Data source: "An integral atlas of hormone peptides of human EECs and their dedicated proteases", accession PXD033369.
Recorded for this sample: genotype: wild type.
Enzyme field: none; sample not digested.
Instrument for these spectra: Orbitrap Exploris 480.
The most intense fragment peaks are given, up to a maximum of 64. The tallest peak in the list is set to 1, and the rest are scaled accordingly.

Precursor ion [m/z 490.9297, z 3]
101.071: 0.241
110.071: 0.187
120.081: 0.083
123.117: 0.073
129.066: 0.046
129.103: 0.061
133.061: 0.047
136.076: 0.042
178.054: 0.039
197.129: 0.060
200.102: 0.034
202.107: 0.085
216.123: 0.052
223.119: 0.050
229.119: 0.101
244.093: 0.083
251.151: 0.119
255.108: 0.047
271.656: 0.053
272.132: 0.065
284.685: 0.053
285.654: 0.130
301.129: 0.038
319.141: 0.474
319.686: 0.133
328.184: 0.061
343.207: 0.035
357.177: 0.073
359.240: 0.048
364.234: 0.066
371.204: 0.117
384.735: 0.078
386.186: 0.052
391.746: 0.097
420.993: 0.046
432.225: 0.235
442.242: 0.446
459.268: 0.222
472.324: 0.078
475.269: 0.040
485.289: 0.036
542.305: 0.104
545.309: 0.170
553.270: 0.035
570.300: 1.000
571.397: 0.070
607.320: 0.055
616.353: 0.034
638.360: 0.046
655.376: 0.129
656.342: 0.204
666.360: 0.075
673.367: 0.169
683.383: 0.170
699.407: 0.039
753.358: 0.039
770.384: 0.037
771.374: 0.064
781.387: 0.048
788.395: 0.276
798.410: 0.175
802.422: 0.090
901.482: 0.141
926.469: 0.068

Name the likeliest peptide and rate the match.
DRVAQLDQLLHY
Confidence: very high
Other possibilities: none in contention

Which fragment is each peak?
101.071: imm(Q); 110.071: imm(H); 136.076: imm(Y); 200.102: int. AQ; 229.119: int. LD; 244.093: int. DQ; 251.151: int. LH; 255.108: b2-NH3; 272.132: b2; 285.654: b5(2+); 301.129: y2-H2O; 319.141: y2; 343.207: a3; 357.177: int. QLD; 364.234: int. LLH; 371.204: b3; 386.186: y6-NH3(2+); 432.225: y3; 442.242: b4; 542.305: a5; 545.309: y4; 553.270: b5-NH3; 570.300: b5; 656.342: y5-NH3; 666.360: b6-NH3; 673.367: y5; 683.383: b6; 770.384: y6-H2O; 771.374: y6-NH3; 781.387: b7-NH3; 788.395: y6; 798.410: b7; 901.482: y7; 926.469: b8

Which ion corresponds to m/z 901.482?
The ion y7 accounts for m/z 901.482: the last 7 residues (LDQLLHY), charge 1+.

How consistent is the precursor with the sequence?
theoretical_mz=490.9282; error=+3.1 ppm.

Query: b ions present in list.
b2, b3, b4, b5, b6, b7 and b8.